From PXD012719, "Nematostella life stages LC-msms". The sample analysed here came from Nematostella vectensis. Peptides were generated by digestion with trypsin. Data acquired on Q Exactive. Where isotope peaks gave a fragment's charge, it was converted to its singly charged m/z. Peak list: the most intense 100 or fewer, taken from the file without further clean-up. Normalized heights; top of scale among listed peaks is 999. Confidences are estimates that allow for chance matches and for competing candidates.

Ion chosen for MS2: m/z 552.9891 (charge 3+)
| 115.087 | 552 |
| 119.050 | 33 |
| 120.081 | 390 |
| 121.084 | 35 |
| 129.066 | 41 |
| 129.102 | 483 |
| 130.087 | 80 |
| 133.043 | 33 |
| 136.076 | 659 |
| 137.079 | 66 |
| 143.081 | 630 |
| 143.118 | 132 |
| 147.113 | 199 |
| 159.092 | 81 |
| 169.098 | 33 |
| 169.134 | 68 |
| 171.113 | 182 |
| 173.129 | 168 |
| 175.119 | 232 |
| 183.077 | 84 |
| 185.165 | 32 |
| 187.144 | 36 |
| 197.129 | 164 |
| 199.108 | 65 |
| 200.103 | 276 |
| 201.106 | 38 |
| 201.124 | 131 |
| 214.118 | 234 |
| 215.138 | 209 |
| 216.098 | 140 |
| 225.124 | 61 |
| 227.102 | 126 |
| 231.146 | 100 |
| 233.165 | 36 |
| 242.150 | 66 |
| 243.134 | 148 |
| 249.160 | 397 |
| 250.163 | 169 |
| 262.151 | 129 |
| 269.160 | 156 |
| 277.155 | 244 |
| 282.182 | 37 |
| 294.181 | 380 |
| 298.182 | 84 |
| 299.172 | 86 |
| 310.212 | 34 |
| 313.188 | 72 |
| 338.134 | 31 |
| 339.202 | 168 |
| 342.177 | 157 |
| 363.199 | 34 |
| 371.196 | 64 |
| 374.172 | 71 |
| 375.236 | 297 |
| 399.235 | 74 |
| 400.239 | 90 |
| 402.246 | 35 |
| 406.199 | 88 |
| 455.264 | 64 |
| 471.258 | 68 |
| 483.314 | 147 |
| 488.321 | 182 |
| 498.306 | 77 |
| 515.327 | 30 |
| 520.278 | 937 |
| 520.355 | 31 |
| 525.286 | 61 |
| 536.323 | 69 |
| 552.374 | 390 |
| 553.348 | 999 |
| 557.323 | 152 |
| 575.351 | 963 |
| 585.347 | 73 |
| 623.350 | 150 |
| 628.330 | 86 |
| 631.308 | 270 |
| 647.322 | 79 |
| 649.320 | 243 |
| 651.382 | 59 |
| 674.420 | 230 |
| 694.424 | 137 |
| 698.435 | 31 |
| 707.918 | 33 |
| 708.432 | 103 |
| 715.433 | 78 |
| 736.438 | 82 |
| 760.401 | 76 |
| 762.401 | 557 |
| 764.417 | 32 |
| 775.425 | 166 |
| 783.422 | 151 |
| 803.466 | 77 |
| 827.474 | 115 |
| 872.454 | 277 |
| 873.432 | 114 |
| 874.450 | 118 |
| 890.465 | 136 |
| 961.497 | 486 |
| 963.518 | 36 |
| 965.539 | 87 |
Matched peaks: y1 = 175.12, a2 = 215.14, b2-H2O = 225.12, b2 = 243.13, y2 = 262.15, y3 = 375.24, y4 = 488.32, y5 = 575.35, y11 2+ = 651.38, y6 = 674.42, y12 2+ = 707.92, b6-H2O = 708.43, y7 = 803.47, b8-H2O = 965.54
Rank 1: ELIKLEQEVSLLSR (confidence 99%)
Molecular formula: C73H129N19O24
Monoisotopic mass: 1655.9458 Da
Matched intensity: 16%
Cleavages seen: 9 of 13
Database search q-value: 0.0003
Protein's organism: Nematostella vectensis
Order taken from the database: E1-L2, K4-Q7